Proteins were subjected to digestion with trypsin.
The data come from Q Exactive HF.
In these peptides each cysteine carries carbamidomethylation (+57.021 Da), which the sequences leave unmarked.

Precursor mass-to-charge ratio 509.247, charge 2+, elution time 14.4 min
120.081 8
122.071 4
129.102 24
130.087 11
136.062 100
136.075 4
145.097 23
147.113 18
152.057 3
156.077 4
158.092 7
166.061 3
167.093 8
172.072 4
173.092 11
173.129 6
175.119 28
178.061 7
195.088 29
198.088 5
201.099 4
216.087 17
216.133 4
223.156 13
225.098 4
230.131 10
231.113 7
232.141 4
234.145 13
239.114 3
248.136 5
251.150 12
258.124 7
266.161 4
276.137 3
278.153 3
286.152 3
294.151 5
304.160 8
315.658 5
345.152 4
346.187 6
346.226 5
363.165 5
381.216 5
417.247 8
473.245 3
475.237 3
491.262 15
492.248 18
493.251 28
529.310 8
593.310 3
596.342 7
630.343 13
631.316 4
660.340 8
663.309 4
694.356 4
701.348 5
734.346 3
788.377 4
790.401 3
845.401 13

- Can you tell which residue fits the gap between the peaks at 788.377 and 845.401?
  Difference 57.024, in line with glycine (G) (residue mass 57.021).

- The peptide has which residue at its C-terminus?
  R, that is, arginine.

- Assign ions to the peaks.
  y(1) 175.12, y(2) 232.14, y(3) 346.19, y(4) 493.25, y(5)++ 315.66, y(6) 701.35, y(7) 788.38, y(8) 845.40, b(2) 173.09, y(1)-NH3 158.09, a(2) 145.10, immonium F 120.08

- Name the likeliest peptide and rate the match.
  1. TAGSAHFNGR (almost certain)

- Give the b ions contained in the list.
  b2.

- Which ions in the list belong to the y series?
  y1, y2, y3, y4, y5, y6, y7 and y8.

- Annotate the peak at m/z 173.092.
  m/z 173.092 is b(2): the first 2 residues (TA), charge 1+.

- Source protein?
  Oligopeptide ABC transporter, ATP-binding protein (oppD, B4EXA7, Proteus mirabilis), residues 70 to 79.